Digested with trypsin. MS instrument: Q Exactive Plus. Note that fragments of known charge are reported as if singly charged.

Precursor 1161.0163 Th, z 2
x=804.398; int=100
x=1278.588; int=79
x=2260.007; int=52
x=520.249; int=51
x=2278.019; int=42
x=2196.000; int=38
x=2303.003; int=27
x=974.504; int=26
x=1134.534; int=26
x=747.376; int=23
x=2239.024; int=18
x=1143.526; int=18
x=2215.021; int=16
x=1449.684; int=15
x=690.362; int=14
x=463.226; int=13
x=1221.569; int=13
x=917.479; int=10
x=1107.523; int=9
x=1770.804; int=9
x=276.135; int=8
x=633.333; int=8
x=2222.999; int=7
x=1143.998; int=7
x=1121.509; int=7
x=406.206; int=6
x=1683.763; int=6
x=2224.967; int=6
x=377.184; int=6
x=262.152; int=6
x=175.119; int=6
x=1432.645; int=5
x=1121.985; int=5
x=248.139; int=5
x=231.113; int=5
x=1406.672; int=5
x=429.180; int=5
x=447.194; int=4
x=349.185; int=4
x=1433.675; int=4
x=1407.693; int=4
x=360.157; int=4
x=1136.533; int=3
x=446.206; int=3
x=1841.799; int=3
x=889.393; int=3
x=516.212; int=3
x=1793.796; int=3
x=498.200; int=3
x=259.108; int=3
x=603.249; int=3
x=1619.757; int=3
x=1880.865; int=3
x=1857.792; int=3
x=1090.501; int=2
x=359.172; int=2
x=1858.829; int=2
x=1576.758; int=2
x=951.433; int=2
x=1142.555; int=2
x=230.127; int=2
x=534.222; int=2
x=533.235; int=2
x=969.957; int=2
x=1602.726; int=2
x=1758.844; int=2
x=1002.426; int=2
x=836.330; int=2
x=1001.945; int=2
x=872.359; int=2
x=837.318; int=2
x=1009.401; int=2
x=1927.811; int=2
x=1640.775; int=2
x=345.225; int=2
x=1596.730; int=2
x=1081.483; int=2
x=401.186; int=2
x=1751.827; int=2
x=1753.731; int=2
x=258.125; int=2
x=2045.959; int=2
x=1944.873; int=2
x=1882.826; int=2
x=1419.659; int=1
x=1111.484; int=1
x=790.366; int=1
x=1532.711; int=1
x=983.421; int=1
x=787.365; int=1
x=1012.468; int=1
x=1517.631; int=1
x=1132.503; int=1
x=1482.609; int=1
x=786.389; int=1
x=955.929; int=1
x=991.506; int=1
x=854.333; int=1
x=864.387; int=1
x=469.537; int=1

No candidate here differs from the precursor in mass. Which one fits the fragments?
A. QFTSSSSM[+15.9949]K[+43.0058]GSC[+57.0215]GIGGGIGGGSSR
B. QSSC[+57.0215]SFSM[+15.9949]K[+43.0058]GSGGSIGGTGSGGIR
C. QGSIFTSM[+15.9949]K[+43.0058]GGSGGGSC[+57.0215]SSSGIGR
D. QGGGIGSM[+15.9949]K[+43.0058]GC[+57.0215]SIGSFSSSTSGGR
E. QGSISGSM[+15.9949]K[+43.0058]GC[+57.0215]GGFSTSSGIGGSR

It is A, QFTSSSSM[+15.9949]K[+43.0058]GSC[+57.0215]GIGGGIGGGSSR. Totals of matched b and y ions: 25 for A, 2 for B, 3 for C, 2 for D and 4 for E.

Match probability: 90%
Peak annotations: 175.119 is y1; 262.152 is y2; 349.185 is y3; 406.206 is y4; 463.226 is y5; 520.249 is y6; 633.333 is y7; 690.362 is y8; 747.376 is y9; 804.398 is y10; 917.479 is y11; 974.504 is y12; 1134.534 is y13; 1221.569 is y14; 1278.588 is y15; 1449.684 is y16; 1596.730 is y17; 1683.763 is y18; 1770.804 is y19; 1944.873 is y21; 276.135 is b2; 377.184 is b3; 872.359 is b8; 1517.631 is b14; 1858.829 is b19; 786.389 is y10-18; 787.365 is y10-17; 1432.645 is y16-17; 1619.757 is y18-64; 1880.865 is y21-64; 1927.811 is y21-17; 258.125 is b2-18; 259.108 is b2-17; 359.172 is b3-18; 360.157 is b3-17; 446.206 is b4-18; 447.194 is b4-17; 533.235 is b5-18; 534.222 is b5-17; 854.333 is b8-18; 1841.799 is b19-17; 248.139 is a2